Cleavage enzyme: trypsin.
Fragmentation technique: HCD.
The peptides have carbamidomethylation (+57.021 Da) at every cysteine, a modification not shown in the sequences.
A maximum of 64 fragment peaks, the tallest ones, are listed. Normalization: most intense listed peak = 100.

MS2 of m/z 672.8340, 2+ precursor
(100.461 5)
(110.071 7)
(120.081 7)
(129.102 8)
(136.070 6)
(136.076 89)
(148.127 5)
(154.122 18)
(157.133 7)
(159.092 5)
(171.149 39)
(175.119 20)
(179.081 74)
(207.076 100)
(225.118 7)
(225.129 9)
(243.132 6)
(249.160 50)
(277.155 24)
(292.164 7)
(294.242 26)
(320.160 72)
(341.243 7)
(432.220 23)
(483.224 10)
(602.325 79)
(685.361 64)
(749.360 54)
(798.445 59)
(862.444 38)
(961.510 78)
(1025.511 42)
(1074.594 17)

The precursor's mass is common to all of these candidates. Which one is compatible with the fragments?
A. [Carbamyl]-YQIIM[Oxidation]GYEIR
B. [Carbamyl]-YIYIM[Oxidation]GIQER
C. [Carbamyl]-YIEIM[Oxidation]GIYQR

Option B. The matched b and y ions number 2 for A, 9 for B and 4 for C.

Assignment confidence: highly likely
Matched peaks: 175.119 y1 | 432.220 y3 | 602.325 y5 | 749.360 y6 | 862.444 y7 | 1025.511 y8 | 207.076 b1 | 320.160 b2 | 483.224 b3 | 685.361 y6-CH4SO | 798.445 y7-CH4SO | 961.510 y8-CH4SO | 1074.594 y9-CH4SO | 179.081 a1 | 292.164 a2 | 249.160 int(IY-CO) | 277.155 int(IY) | 136.076 imm(Y)